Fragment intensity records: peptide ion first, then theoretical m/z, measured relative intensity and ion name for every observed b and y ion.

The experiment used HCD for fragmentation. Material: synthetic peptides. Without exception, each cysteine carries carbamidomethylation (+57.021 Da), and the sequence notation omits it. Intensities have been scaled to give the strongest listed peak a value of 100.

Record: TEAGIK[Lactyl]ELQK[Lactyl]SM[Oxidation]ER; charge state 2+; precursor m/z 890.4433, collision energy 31
x=175.119 y=100 "y1"
x=231.098 y=33 "b2"
x=304.162 y=22 "y2"
x=359.156 y=56 "b4"
x=451.197 y=18 "y3"
x=472.240 y=38 "b5"
x=538.229 y=50 "y4"
x=672.356 y=11 "b6"
x=738.345 y=37 "y5"
x=803.387 y=7 "b13^2"
x=866.404 y=46 "y6"
x=979.488 y=21 "y7"
x=1108.530 y=52 "y8"
x=1308.646 y=82 "y9"
x=1549.789 y=10 "y12"

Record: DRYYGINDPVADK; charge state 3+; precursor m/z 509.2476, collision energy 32
x=147.113 y=40 "y1"
x=262.140 y=35 "y2"
x=265.153 y=14 "y5^2"
x=272.135 y=31 "b2"
x=328.145 y=4 "b5^2"
x=333.177 y=48 "y3"
x=432.245 y=13 "y4"
x=435.199 y=10 "b3"
x=436.230 y=56 "y8^2"
x=529.298 y=100 "y5"
x=597.283 y=8 "b10^2"
x=598.262 y=15 "b4"
x=644.325 y=25 "y6"
x=655.283 y=73 "b5"
x=690.315 y=8 "b12^2"
x=758.368 y=29 "y7"
x=768.367 y=27 "b6"
x=871.452 y=10 "y8"
x=882.410 y=2 "b7"
x=997.437 y=3 "b8"

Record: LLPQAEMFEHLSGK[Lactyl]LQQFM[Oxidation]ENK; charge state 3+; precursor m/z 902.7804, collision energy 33
x=147.113 y=49 "y1"
x=227.175 y=62 "b2"
x=261.156 y=63 "y2"
x=390.198 y=16 "y3"
x=537.234 y=54 "y4"
x=684.302 y=60 "y5"
x=812.361 y=49 "y6"
x=824.412 y=24 "y13^2"
x=940.419 y=49 "y7"
x=1053.503 y=66 "y8"
x=1092.509 y=23 "y17^2"
x=1128.027 y=73 "y18^2"
x=1192.057 y=21 "y19^2"
x=1196.577 y=16 "b10"
x=1240.583 y=46 "y20^2"
x=1310.641 y=51 "y10"
x=1396.693 y=29 "b12"
x=1397.673 y=100 "y11"
x=1510.757 y=21 "y12"
x=1647.816 y=17 "y13"

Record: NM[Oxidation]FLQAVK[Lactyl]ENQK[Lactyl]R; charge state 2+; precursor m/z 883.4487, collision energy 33
x=175.119 y=14 "y1"
x=262.086 y=100 "b2"
x=375.235 y=8 "y2"
x=409.154 y=59 "b3"
x=503.294 y=6 "y3"
x=522.238 y=12 "b4"
x=617.337 y=27 "y4"
x=650.297 y=4 "b5"
x=721.334 y=5 "b6"
x=746.379 y=34 "y5"
x=820.402 y=3 "b7"
x=946.495 y=76 "y6"
x=1045.564 y=63 "y7"
x=1116.601 y=90 "y8"
x=1244.659 y=89 "y9"
x=1357.743 y=41 "y10"
x=1504.812 y=35 "y11"

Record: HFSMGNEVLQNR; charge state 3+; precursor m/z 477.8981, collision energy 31
x=175.119 y=22 "y1"
x=209.114 y=3 "y3^2"
x=252.107 y=1 "b4^2"
x=265.656 y=8 "y4^2"
x=280.618 y=1 "b5^2"
x=285.135 y=20 "b2"
x=289.162 y=11 "y2"
x=315.190 y=1 "y5^2"
x=337.639 y=1 "b6^2"
x=372.167 y=8 "b3"
x=402.161 y=4 "b7^2"
x=417.220 y=44 "y3"
x=503.207 y=9 "b4"
x=508.237 y=5 "b9^2"
x=530.305 y=100 "y4"
x=530.764 y=1 "y9^2"
x=560.229 y=13 "b5"
x=629.373 y=25 "y5"
x=674.271 y=26 "b6"
x=758.416 y=8 "y6"
x=803.314 y=40 "b7"
x=902.383 y=8 "b8"
x=929.480 y=2 "y8"